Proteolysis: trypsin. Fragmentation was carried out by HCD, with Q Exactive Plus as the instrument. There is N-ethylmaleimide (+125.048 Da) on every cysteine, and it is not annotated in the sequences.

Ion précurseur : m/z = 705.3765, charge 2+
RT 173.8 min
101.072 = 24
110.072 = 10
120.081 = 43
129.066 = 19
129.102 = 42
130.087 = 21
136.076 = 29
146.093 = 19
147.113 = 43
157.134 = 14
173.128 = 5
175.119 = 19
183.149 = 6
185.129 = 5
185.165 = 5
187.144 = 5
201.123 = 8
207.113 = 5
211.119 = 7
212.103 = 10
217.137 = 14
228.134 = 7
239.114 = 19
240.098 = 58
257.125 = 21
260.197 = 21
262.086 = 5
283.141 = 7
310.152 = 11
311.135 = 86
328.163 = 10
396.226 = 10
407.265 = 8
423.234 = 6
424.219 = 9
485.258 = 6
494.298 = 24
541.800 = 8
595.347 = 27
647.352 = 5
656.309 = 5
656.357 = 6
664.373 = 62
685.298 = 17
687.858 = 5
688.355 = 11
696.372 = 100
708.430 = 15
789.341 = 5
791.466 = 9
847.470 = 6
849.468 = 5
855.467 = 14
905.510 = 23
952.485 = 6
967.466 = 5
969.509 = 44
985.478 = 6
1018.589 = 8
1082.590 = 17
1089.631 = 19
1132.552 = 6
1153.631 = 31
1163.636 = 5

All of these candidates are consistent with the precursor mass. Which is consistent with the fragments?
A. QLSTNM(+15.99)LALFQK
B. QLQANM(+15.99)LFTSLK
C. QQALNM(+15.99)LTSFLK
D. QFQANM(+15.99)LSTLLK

(C)
Number of matched b and y ions: 1 for A, 7 for B, 14 for C and 2 for D.

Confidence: confident
Peaks accounted for: y(1) at 147.113, y(2) at 260.197, y(3) at 407.265, y(4) at 494.298, y(5) at 595.347, y(6) at 708.430, y(7) at 855.467, y(8) at 969.509, y(8)++ at 485.258, y(9) at 1082.590, y(9)++ at 541.800, y(10) at 1153.631, b(2) at 257.125, b(3) at 328.163, y(1)-H2O at 129.102, y(1)-NH3 at 130.087, y(7)-CH4SO at 791.466, y(8)-CH4SO at 905.510, y(8)-NH3 at 952.485, y(9)-CH4SO at 1018.589, y(10)-CH4SO at 1089.631, b(2)-H2O at 239.114, b(2)-NH3 at 240.098, b(3)-H2O at 310.152, b(3)-NH3 at 311.135, b(4)-H2O at 423.234, b(4)-NH3 at 424.219, b(6)-NH3 at 685.298, b(9)-H2O at 985.478, b(10)-H2O at 1132.552, a(1) at 101.072, parent-H2O++ at 696.372, internal AL-CO at 157.134, internal AL at 185.129, internal LN at 228.134, internal NM(+15.99) at 262.086, Imm-F at 120.081